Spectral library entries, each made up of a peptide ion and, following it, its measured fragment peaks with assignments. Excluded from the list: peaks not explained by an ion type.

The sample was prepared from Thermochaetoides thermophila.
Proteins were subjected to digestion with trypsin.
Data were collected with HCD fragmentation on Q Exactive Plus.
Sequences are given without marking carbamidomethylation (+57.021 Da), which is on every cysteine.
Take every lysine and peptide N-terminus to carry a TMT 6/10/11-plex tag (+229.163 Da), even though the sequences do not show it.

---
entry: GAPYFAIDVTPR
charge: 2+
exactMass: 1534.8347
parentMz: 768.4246
mass_to_charge: [120.081, 136.075, 175.119, 230.170, 255.144, 272.171, 287.191, 330.233, 358.228, 472.287, 618.345, 765.412, 836.448, 949.538, 1064.560, 1178.617]
intensity: [31, 18, 44, 100, 34, 16, 27, 38, 65, 90, 26, 27, 30, 15, 75, 61]
annotation: ["immonium F", "immonium Y", "y1", "intact tag", "y2-NH3", "y2", "b1", "a2", "b2", "y4", "b4", "b5", "b6", "b7", "b8", "y10"]
Confidence: 0.99

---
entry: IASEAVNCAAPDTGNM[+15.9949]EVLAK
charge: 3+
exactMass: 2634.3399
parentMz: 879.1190
mass_to_charge: [230.170, 343.254, 376.275, 447.312, 560.396, 630.364, 659.464, 678.371, 701.404, 710.371, 788.507, 800.470, 914.513, 935.548, 1042.608, 1074.545, 1106.605, 1145.577, 1216.619, 1355.737, 1419.732]
intensity: [45, 13, 55, 56, 76, 39, 35, 16, 100, 34, 32, 86, 40, 13, 14, 31, 15, 47, 76, 36, 33]
annotation: ["intact tag", "b1", "y1", "y2", "y3", "b4", "y4", "y11-CH4SO++", "b5", "y11++", "y5", "b6", "b7", "y6", "y8-CH4SO", "b8", "y8", "b9", "b10", "y11-CH4SO", "y11"]
Confidence: 0.99